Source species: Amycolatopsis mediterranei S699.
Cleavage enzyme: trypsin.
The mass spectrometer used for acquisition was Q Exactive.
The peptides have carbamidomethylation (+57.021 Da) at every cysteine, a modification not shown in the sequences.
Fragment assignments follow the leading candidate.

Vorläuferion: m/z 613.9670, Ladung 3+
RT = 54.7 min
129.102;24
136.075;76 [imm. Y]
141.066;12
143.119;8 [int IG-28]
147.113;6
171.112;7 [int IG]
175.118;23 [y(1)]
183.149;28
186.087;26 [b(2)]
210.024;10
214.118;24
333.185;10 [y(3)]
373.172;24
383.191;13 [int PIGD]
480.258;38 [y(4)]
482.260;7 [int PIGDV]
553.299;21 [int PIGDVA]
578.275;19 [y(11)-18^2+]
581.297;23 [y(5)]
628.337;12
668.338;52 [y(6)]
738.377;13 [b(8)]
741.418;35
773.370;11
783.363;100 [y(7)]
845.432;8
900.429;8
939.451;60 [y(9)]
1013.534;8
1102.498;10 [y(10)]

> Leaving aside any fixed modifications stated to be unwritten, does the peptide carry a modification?
Modifications to report: none.

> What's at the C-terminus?
R (arginine).

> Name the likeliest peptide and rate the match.
#1 ANPIGDVAYGVDSTFASR (confident, 99%)

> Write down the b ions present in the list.
b2 and b8.